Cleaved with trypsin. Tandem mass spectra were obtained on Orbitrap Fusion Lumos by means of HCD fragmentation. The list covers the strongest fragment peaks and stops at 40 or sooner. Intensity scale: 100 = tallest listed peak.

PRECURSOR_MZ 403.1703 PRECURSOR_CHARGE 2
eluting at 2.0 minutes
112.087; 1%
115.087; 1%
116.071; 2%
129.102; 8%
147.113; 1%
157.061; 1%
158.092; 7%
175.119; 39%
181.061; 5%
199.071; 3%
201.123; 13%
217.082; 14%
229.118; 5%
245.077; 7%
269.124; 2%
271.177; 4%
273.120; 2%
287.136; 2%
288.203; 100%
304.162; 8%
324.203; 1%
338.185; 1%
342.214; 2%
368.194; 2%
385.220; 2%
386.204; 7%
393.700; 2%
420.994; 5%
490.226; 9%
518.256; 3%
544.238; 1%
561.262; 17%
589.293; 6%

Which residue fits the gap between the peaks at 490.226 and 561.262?
Between the peaks lies a gap of 71.036, matching alanine (A), for which the residue mass is 71.037.

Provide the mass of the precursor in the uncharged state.
It is 804.326 Da, since (m/z − 1.00728) × 2 gives that value.

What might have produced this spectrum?
DEAGEER
P(correct): 0.95

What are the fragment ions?
175.119 y1; 304.162 y2; 490.226 y4; 561.262 y5; 245.077 b2; 158.092 y1-17; 287.136 y2-17; 544.238 y5-17; 217.082 a2; 112.087 Imm-R-17

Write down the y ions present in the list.
y1, y2, y4 and y5.

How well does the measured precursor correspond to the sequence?
The m/z calculates to 403.1698, so the error is +1.3 ppm.